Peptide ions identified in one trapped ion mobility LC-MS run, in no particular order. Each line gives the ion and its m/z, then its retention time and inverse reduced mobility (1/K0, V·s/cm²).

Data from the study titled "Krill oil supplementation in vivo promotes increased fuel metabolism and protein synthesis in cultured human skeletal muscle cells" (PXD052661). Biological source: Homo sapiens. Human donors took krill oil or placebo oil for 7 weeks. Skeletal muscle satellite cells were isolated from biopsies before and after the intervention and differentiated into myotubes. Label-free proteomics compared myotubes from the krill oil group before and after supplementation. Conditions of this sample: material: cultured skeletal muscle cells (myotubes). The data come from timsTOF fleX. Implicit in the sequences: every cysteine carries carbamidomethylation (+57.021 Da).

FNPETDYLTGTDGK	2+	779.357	24.9	0.940
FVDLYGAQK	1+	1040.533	21.4	1.272
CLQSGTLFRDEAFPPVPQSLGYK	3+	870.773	40.6	0.911
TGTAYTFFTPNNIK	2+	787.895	32.3	0.935
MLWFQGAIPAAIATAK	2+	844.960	51.1	0.994
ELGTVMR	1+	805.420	13.6	1.183
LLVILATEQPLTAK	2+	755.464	40.3	0.950
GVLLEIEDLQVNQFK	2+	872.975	47.4	1.011
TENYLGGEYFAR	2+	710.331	27.3	0.898
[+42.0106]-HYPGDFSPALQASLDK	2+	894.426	43.5	0.965
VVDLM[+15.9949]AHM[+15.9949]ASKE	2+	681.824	9.9	0.869
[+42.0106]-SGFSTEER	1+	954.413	14.5	1.273
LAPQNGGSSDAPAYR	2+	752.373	11.6	0.910
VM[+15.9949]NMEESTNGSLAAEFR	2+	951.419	24.4	1.012
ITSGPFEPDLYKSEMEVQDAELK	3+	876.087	37.1	0.963
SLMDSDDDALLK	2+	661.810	29.6	0.875
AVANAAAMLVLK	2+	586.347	32.8	0.882
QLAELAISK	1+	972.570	21.8	1.274
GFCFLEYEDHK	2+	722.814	28.2	0.914
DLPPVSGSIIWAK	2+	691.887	40.5	0.894
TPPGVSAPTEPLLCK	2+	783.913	27.1	0.953
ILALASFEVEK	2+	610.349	36.5	0.865